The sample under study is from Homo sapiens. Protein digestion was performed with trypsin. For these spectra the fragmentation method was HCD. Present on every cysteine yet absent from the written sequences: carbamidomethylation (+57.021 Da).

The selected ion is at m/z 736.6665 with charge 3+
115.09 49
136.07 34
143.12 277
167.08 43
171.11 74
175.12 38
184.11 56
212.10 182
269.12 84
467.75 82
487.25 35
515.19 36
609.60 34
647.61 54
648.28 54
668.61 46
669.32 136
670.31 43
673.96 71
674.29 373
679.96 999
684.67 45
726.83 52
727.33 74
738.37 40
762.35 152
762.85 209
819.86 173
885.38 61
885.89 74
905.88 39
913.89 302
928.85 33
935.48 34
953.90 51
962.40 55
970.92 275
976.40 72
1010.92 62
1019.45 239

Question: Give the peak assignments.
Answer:
- y1, 175.12
- y8++, 467.75
- y11++, 669.32
- y12++, 726.83
- y13++, 762.35
- y14++, 819.86
- y15++, 885.38
- y16++, 913.89
- y17++, 970.92
- y17+++, 647.61
- y18++, 1019.45
- y18+++, 679.96
- b2, 171.11
- y17-NH3++, 962.40
- y18-NH3++, 1010.92
- a2, 143.12
- PN-CO internal, 184.11
- PN internal, 212.10
- PNG internal, 269.12
- PNGMD internal, 515.19
- y12++ isotope, 727.33
- y13++ isotope, 762.85
- y15++ isotope, 885.89

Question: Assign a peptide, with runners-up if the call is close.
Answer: {"GLPNGMDADCKDFNRTPGSR": "near certain"}